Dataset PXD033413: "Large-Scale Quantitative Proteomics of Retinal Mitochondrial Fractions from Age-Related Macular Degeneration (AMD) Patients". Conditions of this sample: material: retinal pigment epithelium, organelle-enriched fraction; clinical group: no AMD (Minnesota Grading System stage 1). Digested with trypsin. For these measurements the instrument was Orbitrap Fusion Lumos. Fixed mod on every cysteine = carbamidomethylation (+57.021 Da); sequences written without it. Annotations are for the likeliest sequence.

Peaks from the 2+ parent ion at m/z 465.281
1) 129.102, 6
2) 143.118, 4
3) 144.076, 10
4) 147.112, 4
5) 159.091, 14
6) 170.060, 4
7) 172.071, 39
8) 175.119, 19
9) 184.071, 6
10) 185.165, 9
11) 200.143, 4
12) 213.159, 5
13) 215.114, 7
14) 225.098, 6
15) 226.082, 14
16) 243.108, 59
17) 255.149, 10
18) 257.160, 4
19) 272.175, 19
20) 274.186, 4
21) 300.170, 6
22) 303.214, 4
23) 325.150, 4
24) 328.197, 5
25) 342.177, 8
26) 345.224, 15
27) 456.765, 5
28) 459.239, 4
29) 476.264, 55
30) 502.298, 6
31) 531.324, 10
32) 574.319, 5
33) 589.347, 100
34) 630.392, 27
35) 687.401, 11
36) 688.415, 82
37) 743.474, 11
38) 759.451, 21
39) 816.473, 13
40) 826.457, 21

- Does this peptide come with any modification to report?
  No.

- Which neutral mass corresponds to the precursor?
  Applying (m/z − 1.00728) × 2 yields 928.547 Da.

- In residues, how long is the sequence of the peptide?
  The peptide has 7 residues.

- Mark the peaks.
  147.112 -> y1 +K; 303.214 -> y2 +R; 531.324 -> y4 +ID; 630.392 -> y5 +V; 743.474 -> y6 +L; 300.170 -> b2 +WL; 129.102 -> y1-H2O; 257.160 -> y4-H2O^2+; 272.175 -> a2; 456.765 -> precursor-NH3^2+; 159.091 -> imm(W)

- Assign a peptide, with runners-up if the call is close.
  WLVIDRK
How sure: firm
Likely interfering peptide: NGAVIMAVR (2+, m/z 465.76): 172.071 -> b2; 175.119 -> y1; 243.108 -> b3; 274.186 -> y2; 342.177 -> b4; 345.224 -> y3; 476.264 -> y4; 589.347 -> y5; 688.415 -> y6; 759.451 -> y7; 816.473 -> y8